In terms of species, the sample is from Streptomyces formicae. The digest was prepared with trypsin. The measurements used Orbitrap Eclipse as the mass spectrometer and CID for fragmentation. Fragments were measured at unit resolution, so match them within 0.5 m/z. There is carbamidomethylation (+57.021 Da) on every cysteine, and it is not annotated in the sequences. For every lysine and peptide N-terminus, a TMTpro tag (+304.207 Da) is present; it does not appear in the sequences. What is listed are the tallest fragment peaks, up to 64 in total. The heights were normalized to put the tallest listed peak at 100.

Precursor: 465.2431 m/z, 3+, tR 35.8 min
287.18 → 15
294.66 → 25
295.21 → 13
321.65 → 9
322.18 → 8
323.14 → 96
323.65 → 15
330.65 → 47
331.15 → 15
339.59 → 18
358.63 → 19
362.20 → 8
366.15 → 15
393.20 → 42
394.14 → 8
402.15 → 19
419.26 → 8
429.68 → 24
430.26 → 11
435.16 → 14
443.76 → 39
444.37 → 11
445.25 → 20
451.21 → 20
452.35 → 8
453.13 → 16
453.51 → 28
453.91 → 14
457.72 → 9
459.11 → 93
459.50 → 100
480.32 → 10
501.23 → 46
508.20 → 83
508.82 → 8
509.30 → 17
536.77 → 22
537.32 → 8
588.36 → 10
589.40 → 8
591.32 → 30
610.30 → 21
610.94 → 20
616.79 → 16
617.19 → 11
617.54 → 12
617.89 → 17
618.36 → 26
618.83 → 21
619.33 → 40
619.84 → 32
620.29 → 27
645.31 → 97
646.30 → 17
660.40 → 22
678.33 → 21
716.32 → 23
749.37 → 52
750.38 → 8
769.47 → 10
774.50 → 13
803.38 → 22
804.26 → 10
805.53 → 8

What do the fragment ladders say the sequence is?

The precursor's neutral mass is 1392.707 Da, given m/z 465.2431 and charge 3+.

y series, C-terminal end first, starting from the mass of water plus a proton (19.018):
y2 322.18: +303.16 = a gap that could be F + R, or M(+15.99) + R
y3 393.20: +71.02 = A
y4 508.20: +115.00 = D
y5 645.31: +137.11 = H
y6 716.32: +71.01 = A
y7 803.38: +87.06 = S
Subtracting the last y ion from MH+: 590.33 = a stretch of undetermined residues

b-ion series, N-terminus onward, starting at 1.007 (a proton):
b1 362.20: +361.19 = G with the terminal +304.21
b3 591.32: +229.12 = a gap that could be D + N, or Q + T
b4 678.33: +87.01 = S
b5 749.37: +71.04 = A

The steps fix G[229.12]SAHDA[303.16], where a mass stands for residues that they leave open.

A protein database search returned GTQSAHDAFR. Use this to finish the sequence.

TQ weighs 229.106, for the gap of 229.12.
FR weighs 303.170, for the gap of 303.16.
Whole peptide: calculated 1392.707 Da, measured 1392.707.

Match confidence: 99%
Identified fragments: precursor-H2O+++ = 459.50, y5 = 645.31, y5++ = 323.14, y4 = 508.20, b5 = 749.37, b7++ = 501.23, y3 = 393.20, b6++ = 443.76, b3 = 591.32, y6 = 716.32, b8++ = 536.77, y7 = 803.38, b4 = 678.33, b9++ = 610.30, b2-H2O = 445.25, y6++ = 358.63, y7++ = 402.15, y5 13C = 646.30, y7 13C = 804.26, y2 = 322.18, y3 13C = 394.14, b5 13C = 750.38, b1 = 362.20